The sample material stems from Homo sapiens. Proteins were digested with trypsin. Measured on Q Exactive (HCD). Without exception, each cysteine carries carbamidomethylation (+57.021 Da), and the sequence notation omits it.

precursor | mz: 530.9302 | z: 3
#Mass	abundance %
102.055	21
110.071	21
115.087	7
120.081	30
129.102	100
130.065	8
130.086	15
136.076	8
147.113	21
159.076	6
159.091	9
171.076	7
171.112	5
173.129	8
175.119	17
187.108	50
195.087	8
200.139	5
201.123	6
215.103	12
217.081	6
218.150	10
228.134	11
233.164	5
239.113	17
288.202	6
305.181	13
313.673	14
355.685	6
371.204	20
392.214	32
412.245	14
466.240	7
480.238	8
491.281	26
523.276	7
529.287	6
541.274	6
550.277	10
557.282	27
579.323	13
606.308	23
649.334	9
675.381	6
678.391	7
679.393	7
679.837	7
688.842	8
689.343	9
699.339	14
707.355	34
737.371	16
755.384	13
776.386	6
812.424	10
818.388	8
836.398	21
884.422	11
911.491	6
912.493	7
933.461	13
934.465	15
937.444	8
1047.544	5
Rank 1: DVRWPTETDVSSAK
Assignment confidence: 99%
Formula: C68H107N19O25; Precursor error: +0.1 ppm; Intensity explained: 61%; Backbone bonds with an ion: 12 of 13; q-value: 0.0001; Taxon: Homo sapiens; Order not shown by the fragments: D1-V2
Peak assignments:
mz,ion
147.113,y1
218.150,y2
305.181,y3
392.214,y4
491.281,y5
606.308,y6
707.355,y7
836.398,y8
937.444,y9
688.842,y12(2+)
215.103,b2
371.204,b3
557.282,b4
755.384,b6
884.422,b7
129.102,y1-H2O
130.086,y1-NH3
200.139,y2-H2O
201.123,y2-NH3
689.343,y7-H2O
818.388,y8-H2O
679.837,y12-H2O(2+)
737.371,b6-H2O
187.108,a2
529.287,a4
159.076,SA internal
217.081,TD internal
102.055,immonium E
159.091,immonium W